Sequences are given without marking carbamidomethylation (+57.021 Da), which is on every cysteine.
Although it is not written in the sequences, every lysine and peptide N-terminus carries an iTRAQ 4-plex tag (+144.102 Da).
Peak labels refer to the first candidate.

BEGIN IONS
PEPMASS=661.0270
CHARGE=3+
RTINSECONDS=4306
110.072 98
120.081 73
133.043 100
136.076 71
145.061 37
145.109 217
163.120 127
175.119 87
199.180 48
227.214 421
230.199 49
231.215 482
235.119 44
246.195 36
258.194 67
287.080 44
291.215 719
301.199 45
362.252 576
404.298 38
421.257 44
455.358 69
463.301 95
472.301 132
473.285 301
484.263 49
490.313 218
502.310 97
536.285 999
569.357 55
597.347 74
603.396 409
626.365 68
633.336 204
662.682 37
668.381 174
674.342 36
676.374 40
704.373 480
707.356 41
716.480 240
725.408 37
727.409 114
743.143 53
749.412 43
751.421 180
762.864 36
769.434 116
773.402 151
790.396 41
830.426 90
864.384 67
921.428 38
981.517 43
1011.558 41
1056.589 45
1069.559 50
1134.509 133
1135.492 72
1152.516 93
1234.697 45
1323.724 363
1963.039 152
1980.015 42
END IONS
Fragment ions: y1 +K at 291.215 | y2 +A at 362.252 | y3 +Q at 490.313 | y4 +L at 603.396 | y5 +L at 716.480 | b1 +I at 258.194 | b2 +Y at 421.257 | b3 +D at 536.285 | b4 +P at 633.336 | b5 +A at 704.373 | b7 +CG at 921.428 | b10 +SGS at 1152.516 | y3-18 at 472.301 | y3-17 at 473.285 | b10-18 at 1134.509 | a1 at 230.199 | int(GS) at 145.061 | C(cam) immonium at 133.043 | Y immonium at 136.076 | whole tag at 145.109
Leading candidate: IYDPACGSGSLLLQAK, 0.99
Mods: only the fixed ones; Monoisotopic mass: 1980.0594 Da; Error: -0.1 ppm; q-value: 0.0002; Stretches of unproven order: C6-G7, S8-S10

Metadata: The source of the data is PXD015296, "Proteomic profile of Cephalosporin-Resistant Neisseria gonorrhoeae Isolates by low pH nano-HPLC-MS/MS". Origin (species): Neisseria gonorrhoeae. Cells grown 20 h on GC agar, lysed in urea/SDS with sonication, reduced, alkylated, acetone-precipitated, trypsin-digested, iTRAQ 4plex labelled and pooled; high-pH RP fractionation into 12 fractions; nano-LC C18 on Q Exactive. Recorded for this sample: material: cells; medium: GC agar; time: 20 h growth; extract: whole-cell lysate, tryptic peptides; itraq channels: reference strain ATCC 49226 (114) and three cephalosporin-resistant clinical isolates (115, 116, 117). The proteins underwent trypsin digestion. Which instrument? Q Exactive.